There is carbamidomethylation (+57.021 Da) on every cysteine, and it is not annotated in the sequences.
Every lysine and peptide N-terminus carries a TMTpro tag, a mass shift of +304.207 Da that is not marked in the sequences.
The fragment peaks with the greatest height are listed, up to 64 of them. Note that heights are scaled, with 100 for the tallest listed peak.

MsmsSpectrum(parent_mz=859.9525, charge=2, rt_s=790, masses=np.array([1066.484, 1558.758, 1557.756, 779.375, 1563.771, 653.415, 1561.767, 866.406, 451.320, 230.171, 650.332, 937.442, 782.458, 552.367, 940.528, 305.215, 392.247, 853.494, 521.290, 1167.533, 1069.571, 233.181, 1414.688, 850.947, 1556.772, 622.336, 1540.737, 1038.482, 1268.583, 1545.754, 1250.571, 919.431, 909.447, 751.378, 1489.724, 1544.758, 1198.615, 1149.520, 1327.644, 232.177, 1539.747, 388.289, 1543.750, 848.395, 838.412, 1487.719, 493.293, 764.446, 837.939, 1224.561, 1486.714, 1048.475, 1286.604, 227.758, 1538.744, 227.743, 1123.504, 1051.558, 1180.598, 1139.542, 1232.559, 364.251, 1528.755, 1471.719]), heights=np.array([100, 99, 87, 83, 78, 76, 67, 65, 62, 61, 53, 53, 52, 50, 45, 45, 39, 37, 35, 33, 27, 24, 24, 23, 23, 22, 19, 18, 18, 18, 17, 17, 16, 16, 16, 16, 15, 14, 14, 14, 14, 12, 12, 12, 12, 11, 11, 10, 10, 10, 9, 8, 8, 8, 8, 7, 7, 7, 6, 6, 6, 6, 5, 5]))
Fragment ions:
- 451.320: y1
- 552.367: y2
- 653.415: y3
- 782.458: y4
- 853.494: y5
- 940.528: y6
- 1069.571: y7
- 1198.615: y8
- 1327.644: y9
- 392.247: b1
- 521.290: b2
- 650.332: b3
- 779.375: b4
- 866.406: b5
- 937.442: b6
- 1066.484: b7
- 1167.533: b8
- 1268.583: b9
- 764.446: y4-H2O
- 1051.558: y7-H2O
- 1180.598: y8-H2O
- 848.395: b5-H2O
- 919.431: b6-H2O
- 1048.475: b7-H2O
- 1149.520: b8-H2O
- 1250.571: b9-H2O
- 364.251: a1
- 493.293: a2
- 622.336: a3
- 751.378: a4
- 838.412: a5
- 909.447: a6
- 1139.542: a8
- 850.947: precursor-H2O++
- 305.215: cleaved tag
Peptide: SEEESAETTK [near certain, 99%]
PTMs: only the fixed ones
Monoisotopic mass: 1717.8867 Da
Error: +2.2 ppm
Matched intensity: 61%
Bonds covered: 9 of 9
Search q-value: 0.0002
Precursor neutral mass: 1717.890 Da

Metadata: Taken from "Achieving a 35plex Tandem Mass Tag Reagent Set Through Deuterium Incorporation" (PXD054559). The sample was prepared from Homo sapiens. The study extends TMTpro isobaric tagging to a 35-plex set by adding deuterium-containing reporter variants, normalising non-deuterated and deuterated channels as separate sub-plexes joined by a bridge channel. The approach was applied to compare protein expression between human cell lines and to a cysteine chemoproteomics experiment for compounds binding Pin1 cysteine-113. Conditions of this sample: material: cells. The digest was prepared with trypsin. Tandem mass spectra were obtained by HCD.